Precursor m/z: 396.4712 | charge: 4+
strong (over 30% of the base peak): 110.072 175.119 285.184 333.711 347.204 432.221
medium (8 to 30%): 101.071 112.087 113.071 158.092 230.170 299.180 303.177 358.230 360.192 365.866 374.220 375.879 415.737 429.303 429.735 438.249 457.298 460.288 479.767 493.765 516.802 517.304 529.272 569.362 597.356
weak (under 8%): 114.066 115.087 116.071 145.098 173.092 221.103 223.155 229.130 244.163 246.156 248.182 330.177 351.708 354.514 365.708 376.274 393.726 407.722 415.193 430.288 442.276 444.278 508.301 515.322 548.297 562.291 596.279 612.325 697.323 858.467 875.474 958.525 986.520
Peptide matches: {"[TMT6plex]-RENTQQHITAR": "99%"}
Modified residues: a TMT 6/10/11-plex tag on the N-terminus | Chemical formula: C62[13C]4H112N23[15N]O21 | Calculated monoisotopic mass: 1581.8538 Da | Mass error: +1.2 ppm | Bond coverage: 8 of 10 | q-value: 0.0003 | Protein: Cathepsin G (CTSG, P08311) | Residues: 82-92 | Species: Homo sapiens | Precursor neutral mass: 1581.856 Da
Labelled peaks: imm H at 110.072 | y3 at 347.204 | y1 at 175.119 | y4 at 460.288 | b6++ at 493.765 | cleaved tag at 230.170 | y5 at 597.356 | b5++ at 429.735 | y1-NH3 at 158.092 | imm Q at 101.071 | y5++ at 299.180 | imm R-NH3 at 112.087 | b6 at 986.520 | y2-NH3 at 229.130 | b5 at 858.467 | a6 at 958.525 | y2 at 246.156 | y3-NH3 at 330.177 | int. TA at 173.092 | b2 at 515.322 | int. TA-CO at 145.098 | b7++ at 562.291 | b4++ at 365.708 | b3-NH3 at 612.325 | y4-H2O at 442.276

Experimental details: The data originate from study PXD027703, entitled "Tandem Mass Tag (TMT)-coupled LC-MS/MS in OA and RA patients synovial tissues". Sample organism: Homo sapiens. Recorded for this sample: run type: fraction series; material: synovial tissue; mixed groups: rheumatoid arthritis pools and osteoarthritis pools; extract: high pH reversed-phase peptide fraction. Digestion protease: trypsin. Which instrument and fragmentation? Q Exactive and HCD.